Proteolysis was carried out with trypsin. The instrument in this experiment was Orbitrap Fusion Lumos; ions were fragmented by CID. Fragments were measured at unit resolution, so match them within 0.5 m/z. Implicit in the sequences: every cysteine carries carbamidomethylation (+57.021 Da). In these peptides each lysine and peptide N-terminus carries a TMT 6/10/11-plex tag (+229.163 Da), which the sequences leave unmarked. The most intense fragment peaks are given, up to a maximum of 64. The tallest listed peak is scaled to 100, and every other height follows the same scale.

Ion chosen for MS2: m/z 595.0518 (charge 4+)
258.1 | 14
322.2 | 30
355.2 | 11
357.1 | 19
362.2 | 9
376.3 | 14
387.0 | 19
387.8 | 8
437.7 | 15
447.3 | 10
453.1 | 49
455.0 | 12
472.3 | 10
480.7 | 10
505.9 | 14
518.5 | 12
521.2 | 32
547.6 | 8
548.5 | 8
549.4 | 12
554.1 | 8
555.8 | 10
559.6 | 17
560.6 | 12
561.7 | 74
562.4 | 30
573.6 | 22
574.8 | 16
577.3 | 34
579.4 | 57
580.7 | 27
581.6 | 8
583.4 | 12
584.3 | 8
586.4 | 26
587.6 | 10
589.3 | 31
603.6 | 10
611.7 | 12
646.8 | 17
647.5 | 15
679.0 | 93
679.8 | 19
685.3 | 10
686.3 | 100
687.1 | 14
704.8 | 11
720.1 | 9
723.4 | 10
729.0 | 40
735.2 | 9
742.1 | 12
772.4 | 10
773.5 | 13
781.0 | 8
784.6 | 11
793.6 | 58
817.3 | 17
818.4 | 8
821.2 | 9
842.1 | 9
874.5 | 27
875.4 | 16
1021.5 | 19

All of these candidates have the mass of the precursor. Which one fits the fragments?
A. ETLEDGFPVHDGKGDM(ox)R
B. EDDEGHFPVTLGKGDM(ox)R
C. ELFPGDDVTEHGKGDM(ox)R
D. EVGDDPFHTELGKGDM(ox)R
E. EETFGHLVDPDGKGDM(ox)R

Select A (ETLEDGFPVHDGKGDM(ox)R).

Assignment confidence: good
Explained peaks: 322.2 y2; 453.1 y10+++; 521.2 y12+++; 580.7 y8++; 679.0 y10++; 686.3 b15+++; 781.0 y12++; 874.5 b6; 875.4 b6 13C; 1021.5 b7